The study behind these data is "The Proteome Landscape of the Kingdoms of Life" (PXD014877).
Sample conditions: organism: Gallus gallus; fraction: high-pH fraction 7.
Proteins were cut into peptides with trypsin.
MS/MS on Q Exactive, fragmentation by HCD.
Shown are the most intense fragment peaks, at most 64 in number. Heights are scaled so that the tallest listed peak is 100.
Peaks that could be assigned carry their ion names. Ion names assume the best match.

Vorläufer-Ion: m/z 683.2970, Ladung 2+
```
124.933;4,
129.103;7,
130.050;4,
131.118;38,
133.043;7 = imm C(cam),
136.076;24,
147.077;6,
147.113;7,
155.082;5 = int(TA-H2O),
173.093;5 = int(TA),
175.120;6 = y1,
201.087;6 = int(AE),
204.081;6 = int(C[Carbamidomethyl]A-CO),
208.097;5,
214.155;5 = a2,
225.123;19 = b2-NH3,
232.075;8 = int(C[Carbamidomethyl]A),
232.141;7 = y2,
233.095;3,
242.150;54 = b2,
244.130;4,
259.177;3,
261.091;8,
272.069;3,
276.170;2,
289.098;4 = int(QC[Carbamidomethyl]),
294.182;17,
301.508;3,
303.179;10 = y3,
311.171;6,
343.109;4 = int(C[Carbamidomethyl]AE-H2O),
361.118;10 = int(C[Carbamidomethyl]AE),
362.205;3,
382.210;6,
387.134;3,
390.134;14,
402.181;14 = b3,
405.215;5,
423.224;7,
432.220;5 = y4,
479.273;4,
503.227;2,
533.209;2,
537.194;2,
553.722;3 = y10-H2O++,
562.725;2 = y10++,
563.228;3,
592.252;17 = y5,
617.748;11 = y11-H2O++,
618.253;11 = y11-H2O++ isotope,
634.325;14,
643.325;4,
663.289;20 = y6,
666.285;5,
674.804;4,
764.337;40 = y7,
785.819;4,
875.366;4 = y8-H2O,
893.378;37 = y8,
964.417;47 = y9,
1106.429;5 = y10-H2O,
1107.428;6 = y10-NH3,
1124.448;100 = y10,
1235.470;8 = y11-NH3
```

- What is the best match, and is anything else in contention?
  LQC[Carbamidomethyl]AETAC[Carbamidomethyl]EAGR - near certain

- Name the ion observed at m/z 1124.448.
  The peak at m/z 1124.448 is assigned to y10, which represents the last 10 residues (CAETACEAGR), charge 1+.

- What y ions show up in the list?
  y1, y2, y3, y4, y5, y6, y7, y8, y9 and y10.

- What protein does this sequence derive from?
  Zinc finger SWIM-type containing 8 (ZSWIM8, A0A8V0ZIA9, Gallus gallus), residues 509 to 520.

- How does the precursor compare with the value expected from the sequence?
  The calculated value is m/z 683.2979, and the resulting error is -1.3 ppm.